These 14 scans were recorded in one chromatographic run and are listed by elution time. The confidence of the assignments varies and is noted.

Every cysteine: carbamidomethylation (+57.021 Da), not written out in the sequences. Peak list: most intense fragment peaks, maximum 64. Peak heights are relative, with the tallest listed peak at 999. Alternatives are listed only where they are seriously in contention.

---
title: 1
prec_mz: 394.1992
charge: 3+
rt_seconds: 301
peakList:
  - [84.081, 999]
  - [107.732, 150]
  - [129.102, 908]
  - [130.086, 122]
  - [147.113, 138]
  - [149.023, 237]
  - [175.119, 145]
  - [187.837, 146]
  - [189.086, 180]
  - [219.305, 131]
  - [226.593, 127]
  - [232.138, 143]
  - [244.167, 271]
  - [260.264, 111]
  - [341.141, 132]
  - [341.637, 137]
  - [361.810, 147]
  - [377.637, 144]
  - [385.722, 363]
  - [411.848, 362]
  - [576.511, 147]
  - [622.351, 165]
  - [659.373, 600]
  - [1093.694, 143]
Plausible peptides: unknown

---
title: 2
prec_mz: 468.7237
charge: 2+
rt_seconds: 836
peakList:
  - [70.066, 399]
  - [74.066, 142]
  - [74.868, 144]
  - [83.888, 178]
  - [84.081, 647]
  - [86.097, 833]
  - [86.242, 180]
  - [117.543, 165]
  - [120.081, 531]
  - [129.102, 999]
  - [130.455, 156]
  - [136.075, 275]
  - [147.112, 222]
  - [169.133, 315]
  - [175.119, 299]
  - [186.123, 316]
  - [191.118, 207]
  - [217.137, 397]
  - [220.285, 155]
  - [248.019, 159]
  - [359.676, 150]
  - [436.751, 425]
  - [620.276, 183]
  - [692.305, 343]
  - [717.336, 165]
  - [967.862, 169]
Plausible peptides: none found

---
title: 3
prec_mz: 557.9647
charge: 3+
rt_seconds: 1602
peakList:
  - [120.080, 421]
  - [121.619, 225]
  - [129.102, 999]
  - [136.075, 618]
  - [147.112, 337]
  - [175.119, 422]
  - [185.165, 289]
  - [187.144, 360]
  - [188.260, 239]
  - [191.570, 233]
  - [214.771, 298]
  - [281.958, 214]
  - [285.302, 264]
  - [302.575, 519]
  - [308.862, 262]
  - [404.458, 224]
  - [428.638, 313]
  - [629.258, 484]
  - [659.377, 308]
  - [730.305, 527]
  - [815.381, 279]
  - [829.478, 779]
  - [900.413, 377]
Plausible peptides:
1) RGGDQDTLGIQDLKR (prob. 90%)
Protein match: Uncharacterized protein (ASPBRDRAFT_208306, A0A1L9UFZ2); Position in protein: 103-117; Taxon: Aspergillus brasiliensis; Residues the ladder does not order: R1-D6, Q11-K14
Peak identities: y1 at 175.119, y5 at 659.377, y7 at 829.478, b6 at 629.258, b7 at 730.305, b9 at 900.413

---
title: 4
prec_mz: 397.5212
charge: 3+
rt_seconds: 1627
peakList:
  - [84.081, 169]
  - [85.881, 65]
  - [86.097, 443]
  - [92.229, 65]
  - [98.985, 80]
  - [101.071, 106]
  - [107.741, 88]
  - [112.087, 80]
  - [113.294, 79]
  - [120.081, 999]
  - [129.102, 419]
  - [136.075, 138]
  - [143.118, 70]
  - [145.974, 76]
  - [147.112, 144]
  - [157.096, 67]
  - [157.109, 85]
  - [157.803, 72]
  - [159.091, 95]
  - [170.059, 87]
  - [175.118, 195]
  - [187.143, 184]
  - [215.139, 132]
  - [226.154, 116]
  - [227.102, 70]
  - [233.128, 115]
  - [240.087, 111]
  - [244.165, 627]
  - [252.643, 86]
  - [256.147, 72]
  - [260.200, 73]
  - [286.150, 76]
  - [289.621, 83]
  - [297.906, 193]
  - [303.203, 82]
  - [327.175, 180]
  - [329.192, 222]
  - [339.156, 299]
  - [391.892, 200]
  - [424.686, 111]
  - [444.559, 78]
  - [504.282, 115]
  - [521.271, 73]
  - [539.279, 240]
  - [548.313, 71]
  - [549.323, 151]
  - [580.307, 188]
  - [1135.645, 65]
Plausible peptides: unassigned

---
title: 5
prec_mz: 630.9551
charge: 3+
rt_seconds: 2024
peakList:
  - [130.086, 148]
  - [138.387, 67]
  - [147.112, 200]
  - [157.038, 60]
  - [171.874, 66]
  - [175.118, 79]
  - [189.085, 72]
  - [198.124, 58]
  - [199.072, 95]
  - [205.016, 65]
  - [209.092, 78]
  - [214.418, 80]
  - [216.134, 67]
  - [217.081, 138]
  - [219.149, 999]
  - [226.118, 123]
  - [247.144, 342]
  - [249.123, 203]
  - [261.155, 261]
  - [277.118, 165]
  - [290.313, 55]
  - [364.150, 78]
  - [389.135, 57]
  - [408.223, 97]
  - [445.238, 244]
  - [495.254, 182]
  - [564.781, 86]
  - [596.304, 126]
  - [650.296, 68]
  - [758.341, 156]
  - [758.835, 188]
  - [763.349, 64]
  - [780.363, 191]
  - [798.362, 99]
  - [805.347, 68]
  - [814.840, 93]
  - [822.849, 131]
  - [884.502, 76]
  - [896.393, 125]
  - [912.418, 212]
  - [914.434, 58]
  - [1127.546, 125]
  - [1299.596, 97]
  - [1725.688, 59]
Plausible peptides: no reliable match

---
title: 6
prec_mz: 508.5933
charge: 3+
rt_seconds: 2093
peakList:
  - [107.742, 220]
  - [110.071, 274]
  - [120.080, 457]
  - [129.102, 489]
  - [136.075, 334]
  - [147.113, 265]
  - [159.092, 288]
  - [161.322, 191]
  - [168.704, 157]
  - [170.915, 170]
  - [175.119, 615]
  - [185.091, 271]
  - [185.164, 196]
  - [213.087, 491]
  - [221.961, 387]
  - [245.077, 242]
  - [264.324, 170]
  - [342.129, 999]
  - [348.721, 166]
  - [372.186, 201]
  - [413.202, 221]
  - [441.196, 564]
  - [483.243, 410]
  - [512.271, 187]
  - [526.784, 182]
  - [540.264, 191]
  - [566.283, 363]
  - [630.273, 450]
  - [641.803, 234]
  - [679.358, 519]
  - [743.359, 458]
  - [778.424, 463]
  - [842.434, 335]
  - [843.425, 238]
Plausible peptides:
1) GAIPDEVVIM[+15.9949]GNHR (prob. 90%)
Protein match: Peptidase M28 domain-containing protein (ASPBRDRAFT_44760, A0A1L9UFV9); Position in protein: 410-423; Taxon: Aspergillus brasiliensis; Residues the ladder does not order: G1-I3, P4-V7, G11-H13
Peak identities: y1 at 175.119, y4 at 483.243, y5 at 630.273, y6 at 743.359, y6 2+ at 372.186, y7 at 842.434, y11 2+ at 641.803, y6-CH4SO at 679.358, y7-NH3 2+ at 413.202, int. PDE at 342.129, int. PDEV at 441.196, int. PDEVV at 540.264, Imm-H at 110.071

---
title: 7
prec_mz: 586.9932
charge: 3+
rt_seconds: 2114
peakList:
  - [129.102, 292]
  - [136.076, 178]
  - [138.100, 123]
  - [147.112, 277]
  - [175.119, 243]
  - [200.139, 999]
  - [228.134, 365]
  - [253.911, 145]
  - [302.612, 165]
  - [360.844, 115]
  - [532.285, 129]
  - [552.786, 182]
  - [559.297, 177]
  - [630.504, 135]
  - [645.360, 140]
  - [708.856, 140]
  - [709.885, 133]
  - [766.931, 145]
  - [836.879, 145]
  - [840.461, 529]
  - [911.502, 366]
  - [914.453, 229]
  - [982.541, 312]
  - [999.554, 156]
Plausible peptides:
1) NILPTTHAAPALQANAR (prob. 90%)
Protein match: RPEL repeat protein (ASPBRDRAFT_137571, A0A1L9U4J0); Position in protein: 85-101; Taxon: Aspergillus brasiliensis; Residues the ladder does not order: N1-I2, P4-H7, P10-L12, Q13-A16
Peak identities: y1 at 175.119, y5 at 559.297, y8 at 840.461, y9 at 911.502, y10 at 982.541, y14 2+ at 709.885, b2 at 228.134, a2 at 200.139

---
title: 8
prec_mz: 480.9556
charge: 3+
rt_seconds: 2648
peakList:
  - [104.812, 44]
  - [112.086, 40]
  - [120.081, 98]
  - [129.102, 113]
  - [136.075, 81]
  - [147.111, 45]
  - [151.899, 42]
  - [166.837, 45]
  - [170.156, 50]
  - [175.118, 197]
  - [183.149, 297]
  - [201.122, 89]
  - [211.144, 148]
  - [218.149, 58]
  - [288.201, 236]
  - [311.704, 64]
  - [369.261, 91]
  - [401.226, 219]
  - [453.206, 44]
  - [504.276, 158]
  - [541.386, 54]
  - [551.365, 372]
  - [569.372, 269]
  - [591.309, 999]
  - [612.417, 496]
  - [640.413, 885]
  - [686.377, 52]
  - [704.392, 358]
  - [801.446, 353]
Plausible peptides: no reliable match

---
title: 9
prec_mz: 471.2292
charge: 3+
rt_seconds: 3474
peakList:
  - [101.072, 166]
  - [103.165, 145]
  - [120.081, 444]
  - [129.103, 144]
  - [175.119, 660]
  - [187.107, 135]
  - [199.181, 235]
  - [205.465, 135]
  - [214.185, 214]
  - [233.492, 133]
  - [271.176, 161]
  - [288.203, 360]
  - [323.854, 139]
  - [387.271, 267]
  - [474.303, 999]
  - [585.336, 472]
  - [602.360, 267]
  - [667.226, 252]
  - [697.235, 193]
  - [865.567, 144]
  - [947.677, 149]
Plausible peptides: unidentified

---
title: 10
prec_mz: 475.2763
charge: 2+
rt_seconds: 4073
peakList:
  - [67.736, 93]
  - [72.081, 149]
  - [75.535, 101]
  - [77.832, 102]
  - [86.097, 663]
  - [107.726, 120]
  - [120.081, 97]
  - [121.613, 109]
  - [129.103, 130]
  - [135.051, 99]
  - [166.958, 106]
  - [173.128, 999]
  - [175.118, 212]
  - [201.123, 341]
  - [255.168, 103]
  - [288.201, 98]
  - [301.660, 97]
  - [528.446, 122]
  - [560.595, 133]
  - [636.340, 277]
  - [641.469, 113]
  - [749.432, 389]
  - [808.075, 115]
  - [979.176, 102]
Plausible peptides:
1) SILSNFLR (prob. 75%)
Peak identities: y1 at 175.118, y2 at 288.201, y5 at 636.340, y6 at 749.432, b2 at 201.123, a2 at 173.128, Imm-L/I at 86.097, Imm-F at 120.081

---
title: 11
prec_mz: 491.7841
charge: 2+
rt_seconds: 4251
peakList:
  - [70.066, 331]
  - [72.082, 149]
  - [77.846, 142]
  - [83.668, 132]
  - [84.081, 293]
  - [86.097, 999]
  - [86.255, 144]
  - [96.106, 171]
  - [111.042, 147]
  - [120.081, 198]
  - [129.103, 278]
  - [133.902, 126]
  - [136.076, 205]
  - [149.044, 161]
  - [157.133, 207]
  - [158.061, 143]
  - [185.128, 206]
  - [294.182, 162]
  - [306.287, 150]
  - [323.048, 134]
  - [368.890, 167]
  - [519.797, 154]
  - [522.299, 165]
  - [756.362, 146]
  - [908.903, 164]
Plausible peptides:
1) IAYIDLFK (prob. 50%)
Peak identities: y2 at 294.182, y4 at 522.299, b2 at 185.128, y1-H2O at 129.103, a2 at 157.133, Imm-K-NH3 at 84.081, Imm-L/I at 86.097, Imm-F at 120.081, Imm-Y at 136.076

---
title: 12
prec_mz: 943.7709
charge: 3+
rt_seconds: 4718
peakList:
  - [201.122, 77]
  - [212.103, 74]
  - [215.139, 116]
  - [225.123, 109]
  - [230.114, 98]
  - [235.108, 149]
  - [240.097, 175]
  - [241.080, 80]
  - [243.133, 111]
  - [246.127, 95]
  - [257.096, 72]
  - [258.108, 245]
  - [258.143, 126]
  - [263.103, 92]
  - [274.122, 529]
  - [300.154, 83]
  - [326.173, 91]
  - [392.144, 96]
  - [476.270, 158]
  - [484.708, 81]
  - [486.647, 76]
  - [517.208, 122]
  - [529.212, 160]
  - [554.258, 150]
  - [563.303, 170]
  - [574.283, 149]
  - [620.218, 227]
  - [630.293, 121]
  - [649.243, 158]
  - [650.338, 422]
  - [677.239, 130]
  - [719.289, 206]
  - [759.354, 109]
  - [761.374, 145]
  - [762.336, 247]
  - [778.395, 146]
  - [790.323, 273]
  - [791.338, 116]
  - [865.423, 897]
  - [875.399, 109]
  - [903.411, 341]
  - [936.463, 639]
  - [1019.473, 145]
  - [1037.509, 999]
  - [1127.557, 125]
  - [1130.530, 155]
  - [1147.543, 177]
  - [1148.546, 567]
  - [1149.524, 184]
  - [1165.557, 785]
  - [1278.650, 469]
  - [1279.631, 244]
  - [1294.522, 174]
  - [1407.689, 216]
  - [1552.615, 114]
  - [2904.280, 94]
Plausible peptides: not identified

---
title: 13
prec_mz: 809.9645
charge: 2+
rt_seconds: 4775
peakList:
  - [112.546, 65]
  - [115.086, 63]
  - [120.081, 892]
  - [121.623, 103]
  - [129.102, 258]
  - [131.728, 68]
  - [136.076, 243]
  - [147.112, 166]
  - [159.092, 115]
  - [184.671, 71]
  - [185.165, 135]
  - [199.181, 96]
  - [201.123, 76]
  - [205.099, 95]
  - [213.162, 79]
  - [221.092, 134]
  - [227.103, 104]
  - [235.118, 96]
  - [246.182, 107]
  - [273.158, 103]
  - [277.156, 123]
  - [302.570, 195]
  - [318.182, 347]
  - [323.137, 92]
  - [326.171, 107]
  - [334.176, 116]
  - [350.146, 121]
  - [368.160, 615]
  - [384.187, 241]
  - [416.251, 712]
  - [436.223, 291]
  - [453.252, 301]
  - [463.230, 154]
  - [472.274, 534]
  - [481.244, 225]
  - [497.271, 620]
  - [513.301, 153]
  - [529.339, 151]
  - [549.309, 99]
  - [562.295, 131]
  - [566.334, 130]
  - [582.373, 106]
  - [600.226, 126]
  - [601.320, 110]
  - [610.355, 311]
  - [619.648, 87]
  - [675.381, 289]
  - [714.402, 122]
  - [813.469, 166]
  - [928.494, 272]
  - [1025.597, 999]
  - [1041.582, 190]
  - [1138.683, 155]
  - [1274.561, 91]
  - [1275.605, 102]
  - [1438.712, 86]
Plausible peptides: unidentified

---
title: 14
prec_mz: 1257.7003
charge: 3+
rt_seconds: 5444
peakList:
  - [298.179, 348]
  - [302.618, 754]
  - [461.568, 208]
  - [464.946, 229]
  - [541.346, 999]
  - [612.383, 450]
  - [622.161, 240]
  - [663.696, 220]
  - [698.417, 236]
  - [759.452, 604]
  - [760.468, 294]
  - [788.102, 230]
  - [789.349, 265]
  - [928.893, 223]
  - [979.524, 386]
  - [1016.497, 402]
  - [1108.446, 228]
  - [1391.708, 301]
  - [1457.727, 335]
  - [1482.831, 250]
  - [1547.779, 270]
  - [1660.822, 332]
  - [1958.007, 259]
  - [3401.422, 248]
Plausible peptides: unknown

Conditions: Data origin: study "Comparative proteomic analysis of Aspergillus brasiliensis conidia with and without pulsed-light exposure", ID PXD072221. Biological source: Aspergillus brasiliensis CBS 101740. Sample details: strain: CBS 101740; material: conidia; treatment: pulsed light; dose: 1.24 J/cm2. Enzyme used for proteolysis: trypsin. The experiment used Q Exactive HF as its mass spectrometer.